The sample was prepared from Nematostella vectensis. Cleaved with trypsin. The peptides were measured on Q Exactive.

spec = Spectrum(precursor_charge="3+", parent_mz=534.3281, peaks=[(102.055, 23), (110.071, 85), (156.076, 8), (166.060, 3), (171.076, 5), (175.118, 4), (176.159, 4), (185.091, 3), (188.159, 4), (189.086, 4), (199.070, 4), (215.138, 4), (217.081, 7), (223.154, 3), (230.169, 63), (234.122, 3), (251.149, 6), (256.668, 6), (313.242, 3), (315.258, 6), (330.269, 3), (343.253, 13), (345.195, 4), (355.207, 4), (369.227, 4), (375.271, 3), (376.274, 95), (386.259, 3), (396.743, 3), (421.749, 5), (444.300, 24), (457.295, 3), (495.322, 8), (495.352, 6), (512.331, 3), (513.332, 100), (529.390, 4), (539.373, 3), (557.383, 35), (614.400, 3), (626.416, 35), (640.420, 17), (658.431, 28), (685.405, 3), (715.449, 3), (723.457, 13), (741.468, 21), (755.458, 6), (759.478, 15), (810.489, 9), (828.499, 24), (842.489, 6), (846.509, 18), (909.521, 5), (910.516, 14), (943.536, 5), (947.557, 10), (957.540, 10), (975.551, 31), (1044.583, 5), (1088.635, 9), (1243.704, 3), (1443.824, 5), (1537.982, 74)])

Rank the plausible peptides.
* [TMT6plex]-LTLTTSELHK[TMT6plex] [very strong, 99%]

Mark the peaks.
102.055: immonium E; 110.071: immonium H; 171.076: internal-TS-H2O; 189.086: internal-TS; 199.070: internal-SE-H2O; 215.138: internal-TL; 217.081: internal-SE; 223.154: internal-LH-CO; 230.169: intact tag; 251.149: internal-LH; 315.258: a1; 343.253: b1; 369.227: y4-H2O 2+; 376.274: y1; 421.749: y5 2+; 444.300: b2; 495.322: y2-H2O; 513.332: y2; 529.390: a3; 539.373: b3-H2O; 557.383: b3; 626.416: y3; 640.420: b4-H2O; 658.431: b4; 741.468: b5-H2O; 755.458: y4; 759.478: b5; 828.499: b6-H2O; 842.489: y5; 846.509: b6; 943.536: y6; 947.557: a7; 957.540: b7-H2O; 975.551: b7; 1044.583: y7; 1088.635: b8